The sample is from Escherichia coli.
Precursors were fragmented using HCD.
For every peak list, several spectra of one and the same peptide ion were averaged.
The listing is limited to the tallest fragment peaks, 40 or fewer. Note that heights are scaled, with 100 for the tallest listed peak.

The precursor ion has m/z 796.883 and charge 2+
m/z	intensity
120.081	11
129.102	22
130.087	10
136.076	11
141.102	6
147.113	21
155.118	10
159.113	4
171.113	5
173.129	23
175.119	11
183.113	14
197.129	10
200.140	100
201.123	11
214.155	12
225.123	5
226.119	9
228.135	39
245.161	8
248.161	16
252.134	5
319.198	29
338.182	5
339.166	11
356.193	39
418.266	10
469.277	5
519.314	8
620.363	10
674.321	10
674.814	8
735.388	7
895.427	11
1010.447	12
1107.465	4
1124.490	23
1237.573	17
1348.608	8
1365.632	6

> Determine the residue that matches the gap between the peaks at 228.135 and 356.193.
It works out to 128.058, which fits glutamine (Q) (residue mass 128.059).

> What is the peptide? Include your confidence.
1) NIQLNDC[Carbamidomethyl]DTTVATK - high

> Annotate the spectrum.
* 129.102 = y1-H2O
* 130.087 = y1-NH3
* 147.113 = y1
* 171.113 = int(VA)
* 173.129 = int(TV-CO)
* 183.113 = int(TV-H2O)
* 200.140 = a2
* 201.123 = int(TV)
* 228.135 = b2
* 248.161 = y2
* 319.198 = y3
* 338.182 = b3-H2O
* 339.166 = b3-NH3
* 356.193 = b3
* 418.266 = y4
* 469.277 = b4
* 519.314 = y5
* 620.363 = y6
* 674.321 = y12-H2O++
* 674.814 = y12-H2O++ M+1
* 735.388 = y7
* 895.427 = y8
* 1010.447 = y9
* 1107.465 = y10-NH3
* 1124.490 = y10
* 1237.573 = y11
* 1348.608 = y12-NH3
* 1365.632 = y12

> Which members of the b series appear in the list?
b2, b3 and b4.

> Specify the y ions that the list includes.
y1, y2, y3, y4, y5, y6, y7, y8, y9, y10, y11 and y12.

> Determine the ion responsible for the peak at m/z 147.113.
Peak at m/z 147.113, assigned y1: the last residue (K), charge 1+.

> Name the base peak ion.
That peak, m/z 200.140, is a2: the first 2 residues (NI), charge 1+, minus CO.